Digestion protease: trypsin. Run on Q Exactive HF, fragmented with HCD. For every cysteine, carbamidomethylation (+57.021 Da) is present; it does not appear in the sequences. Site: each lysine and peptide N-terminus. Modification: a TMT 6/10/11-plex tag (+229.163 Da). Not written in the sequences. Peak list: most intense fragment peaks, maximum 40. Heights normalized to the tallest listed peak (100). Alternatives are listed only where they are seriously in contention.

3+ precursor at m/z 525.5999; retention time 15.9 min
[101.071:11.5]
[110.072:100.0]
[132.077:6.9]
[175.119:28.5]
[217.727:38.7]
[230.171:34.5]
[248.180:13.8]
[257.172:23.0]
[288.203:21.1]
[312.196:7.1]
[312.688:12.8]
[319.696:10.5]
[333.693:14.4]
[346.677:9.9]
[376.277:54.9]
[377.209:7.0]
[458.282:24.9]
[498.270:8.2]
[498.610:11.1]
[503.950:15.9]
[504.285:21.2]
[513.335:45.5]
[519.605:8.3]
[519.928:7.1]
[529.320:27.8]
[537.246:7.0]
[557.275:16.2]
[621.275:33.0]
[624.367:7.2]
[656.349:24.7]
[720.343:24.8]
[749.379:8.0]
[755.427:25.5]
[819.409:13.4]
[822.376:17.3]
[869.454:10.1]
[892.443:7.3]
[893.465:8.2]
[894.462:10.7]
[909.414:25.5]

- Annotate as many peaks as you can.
  110.072 -> Imm-H, 175.119 -> y1, 230.171 -> intact tag, 333.693 -> b4^2, 458.282 -> b2, 519.928 -> p-NH3^3, 529.320 -> b3, 537.246 -> y4, 822.376 -> y7, 909.414 -> y8

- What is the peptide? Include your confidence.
  IDAHSGEVCTTR, 0.99

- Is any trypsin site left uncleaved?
  Missed cleavages: none.

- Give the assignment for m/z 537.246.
  m/z 537.246 is identified as y4, representing the last 4 residues (CTTR), charge 1+.

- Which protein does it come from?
  Protocadherin-16 (Dchs1, D4ACX8), residues 625 to 636.

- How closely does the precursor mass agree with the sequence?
  Against the calculated m/z of 525.5980, the error is +3.6 ppm.